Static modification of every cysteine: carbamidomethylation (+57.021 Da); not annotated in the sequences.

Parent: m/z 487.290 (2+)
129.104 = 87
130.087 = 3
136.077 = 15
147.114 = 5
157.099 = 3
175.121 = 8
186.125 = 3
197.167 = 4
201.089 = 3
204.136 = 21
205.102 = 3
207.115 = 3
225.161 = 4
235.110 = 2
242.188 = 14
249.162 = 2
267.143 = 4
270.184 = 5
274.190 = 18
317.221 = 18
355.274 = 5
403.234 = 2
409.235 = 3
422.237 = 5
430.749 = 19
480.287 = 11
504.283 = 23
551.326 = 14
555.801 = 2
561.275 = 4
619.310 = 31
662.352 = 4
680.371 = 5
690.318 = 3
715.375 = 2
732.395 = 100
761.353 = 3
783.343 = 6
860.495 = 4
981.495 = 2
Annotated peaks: 175.121 is y1 +R, 274.190 is y2 +V, 403.234 is y3 +E, 504.283 is y4 +T, 619.310 is y5 +N[Deamidated], 732.395 is y6 +L, 860.495 is y7 +K, 430.749 is y7 2+, 242.188 is b2 +LK, 355.274 is b3 +L, 715.375 is y6-NH3, 422.237 is y7-NH3 2+, 225.161 is b2-NH3
Shortlist: {"LKLN[Deamidated]TEVR": 0.99}
Mods: deamidation on N4; Chemical formula: C42H76N12O14; Taxon: Homo sapiens; Neutral mass: 972.565 Da

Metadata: Source organism: Homo sapiens. Digestion: trypsin. Fragmentation type: HCD.